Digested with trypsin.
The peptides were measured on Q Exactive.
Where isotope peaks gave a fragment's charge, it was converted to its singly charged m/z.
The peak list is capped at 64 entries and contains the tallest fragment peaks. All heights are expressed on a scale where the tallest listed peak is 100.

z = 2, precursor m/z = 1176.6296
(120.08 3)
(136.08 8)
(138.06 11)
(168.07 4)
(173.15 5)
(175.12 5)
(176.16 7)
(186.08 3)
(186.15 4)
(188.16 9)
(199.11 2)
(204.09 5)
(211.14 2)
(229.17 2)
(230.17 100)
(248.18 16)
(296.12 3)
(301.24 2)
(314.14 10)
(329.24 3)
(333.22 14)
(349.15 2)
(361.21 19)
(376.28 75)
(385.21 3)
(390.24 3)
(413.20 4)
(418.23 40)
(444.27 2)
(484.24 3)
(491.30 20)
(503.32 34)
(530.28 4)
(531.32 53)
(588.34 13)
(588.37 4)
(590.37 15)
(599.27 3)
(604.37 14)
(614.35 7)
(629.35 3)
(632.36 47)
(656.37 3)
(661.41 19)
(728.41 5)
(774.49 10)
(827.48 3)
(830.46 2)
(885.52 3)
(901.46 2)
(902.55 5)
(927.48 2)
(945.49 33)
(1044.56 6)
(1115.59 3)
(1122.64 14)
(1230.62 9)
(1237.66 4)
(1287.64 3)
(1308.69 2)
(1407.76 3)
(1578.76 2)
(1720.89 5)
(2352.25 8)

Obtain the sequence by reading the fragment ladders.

The precursor at m/z 1176.6296, charge 2+, has a neutral mass of 2351.245 Da.

y ions, from the C-terminus, starting at water plus a proton (19.018):
y1 376.28: +357.26 = K(+229.16)
y2 491.30: +115.02 = D
y3 590.37: +99.07 = V
y4 661.41: +71.04 = A
y5 774.49: +113.08 = L/I
y6 902.55: +128.06 = Q
y8 1122.64: +220.09 = a gap that could be G + Y
y9 1237.66: +115.02 = D
y10 1308.69: +71.03 = A
y11 1407.76: +99.07 = V
y(n) 1720.89: +313.13 = an open gap
Gap between the last y ion and the whole peptide (MH+): 631.36 = an open gap

b ions read from the N-terminal end; the starting point is a proton (1.007):
b1 361.21: +360.20 = M with the terminal +229.16
b2 418.23: +57.02 = G
b3 531.32: +113.09 = L/I
b4 632.36: +101.04 = T
b6 830.46: +198.10 = a gap that could be P + T
b7 945.49: +115.03 = D
b8 1044.56: +99.07 = V
b9 1115.59: +71.03 = A
b10 1230.62: +115.03 = D
b11 1287.64: +57.02 = G
b13 1578.76: +291.12 = a gap that could be Q + Y

Between the cleavages of b 1287.64 and y 902.55, by the precursor mass: 163.07 = Y

From these steps alone: (tmt)-MGLT<gap 198.10>DVADGYQLAVDK(tmt). Any L could be I.

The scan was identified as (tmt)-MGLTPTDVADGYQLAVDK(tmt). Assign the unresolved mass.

PT weighs 198.100, for the gap of 198.10.
Peptide mass: 2351.245 Da (calculated).

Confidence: 99%
Peaks accounted for: Imm-Y at 136.08 | int. TP at 199.11 | whole tag at 230.17 | int. PTD-H2O at 296.12 | int. PTD at 314.14 | a1+ at 333.22 | int. GYQ at 349.15 | b1+ at 361.21 | y1+ at 376.28 | a2+ at 390.24 | int. PTDV at 413.20 | b2+ at 418.23 | int. PTDVA at 484.24 | y2+ at 491.30 | a3+ at 503.32 | b3+ at 531.32 | y3+ at 590.37 | int. PTDVAD at 599.27 | a4+ at 604.37 | b4-H2O+ at 614.35 | b4+ at 632.36 | y4+ at 661.41 | y5+ at 774.49 | b6+ at 830.46 | y6-NH3+ at 885.52 | y6+ at 902.55 | b7-H2O+ at 927.48 | b7+ at 945.49 | b8+ at 1044.56 | b9+ at 1115.59 | y8+ at 1122.64 | b10+ at 1230.62 | y9+ at 1237.66 | b11+ at 1287.64 | y10+ at 1308.69 | y11+ at 1407.76 | b13+ at 1578.76 | y14+ at 1720.89 | prec+ at 2352.25